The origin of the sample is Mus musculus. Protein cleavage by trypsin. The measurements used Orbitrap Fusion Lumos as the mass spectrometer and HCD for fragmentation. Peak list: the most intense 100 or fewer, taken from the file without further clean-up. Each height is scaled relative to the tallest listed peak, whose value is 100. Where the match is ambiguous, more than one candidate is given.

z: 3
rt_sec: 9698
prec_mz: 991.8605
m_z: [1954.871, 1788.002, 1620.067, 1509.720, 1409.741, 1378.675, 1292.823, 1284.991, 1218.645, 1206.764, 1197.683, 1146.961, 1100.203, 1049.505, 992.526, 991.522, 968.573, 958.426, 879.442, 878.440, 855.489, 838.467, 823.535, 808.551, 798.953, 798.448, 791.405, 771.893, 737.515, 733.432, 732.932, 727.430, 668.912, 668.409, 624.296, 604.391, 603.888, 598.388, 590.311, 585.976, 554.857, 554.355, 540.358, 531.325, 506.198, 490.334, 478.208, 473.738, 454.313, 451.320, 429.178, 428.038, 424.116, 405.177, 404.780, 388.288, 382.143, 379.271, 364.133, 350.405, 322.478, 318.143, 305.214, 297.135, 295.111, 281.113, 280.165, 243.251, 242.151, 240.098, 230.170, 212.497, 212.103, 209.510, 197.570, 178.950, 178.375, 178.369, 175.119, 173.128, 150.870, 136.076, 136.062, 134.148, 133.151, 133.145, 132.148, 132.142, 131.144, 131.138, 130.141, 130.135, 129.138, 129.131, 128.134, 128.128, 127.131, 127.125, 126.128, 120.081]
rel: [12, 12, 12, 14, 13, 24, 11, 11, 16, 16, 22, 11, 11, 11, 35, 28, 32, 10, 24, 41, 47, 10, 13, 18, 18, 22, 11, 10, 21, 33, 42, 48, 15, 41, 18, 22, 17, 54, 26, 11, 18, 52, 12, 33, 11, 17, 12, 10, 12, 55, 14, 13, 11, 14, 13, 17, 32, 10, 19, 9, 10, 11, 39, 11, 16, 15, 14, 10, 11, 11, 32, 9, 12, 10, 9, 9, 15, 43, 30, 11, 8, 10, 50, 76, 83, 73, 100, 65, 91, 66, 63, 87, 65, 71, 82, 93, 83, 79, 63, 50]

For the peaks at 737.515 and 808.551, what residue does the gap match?
Delta = 71.036; match: alanine (A) (residue mass 71.037).

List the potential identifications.
1) [+304.2071]-K[+304.2071]AVAEVEEMC[+57.0215]NILSMEGVTVR | 0.99

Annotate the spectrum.
reporter ion (126.128); reporter ion (127.125); reporter ion (127.131); reporter ion (128.128); reporter ion (128.134); reporter ion (129.131); reporter ion (129.138); reporter ion (130.135); reporter ion (130.141); reporter ion (131.138); reporter ion (131.144); reporter ion (132.142); reporter ion (132.148); reporter ion (133.145); reporter ion (133.151); reporter ion (134.148); y1+ (175.119); int AVA (242.151); whole tag (305.214); b2++ (404.780); b3++ (454.313); y5+ (531.325); b5++ (554.355); b5++ isotope (554.857); b6++ (603.888); b6++ isotope (604.391); b7++ (668.409); b7++ isotope (668.912); b8++ (732.932); b8++ isotope (733.432); b1+ (737.515); y7+ (791.405); b9++ (798.448); b9++ isotope (798.953); b2+ (808.551); y8+ (878.440); y8+ isotope (879.442); b6+ (1206.764); y11+ (1218.645); y12+ (1378.675); y13+ (1509.720)

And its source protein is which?
Glycine amidinotransferase, mitochondrial (Gatm, Q9D964), residues 122 to 142.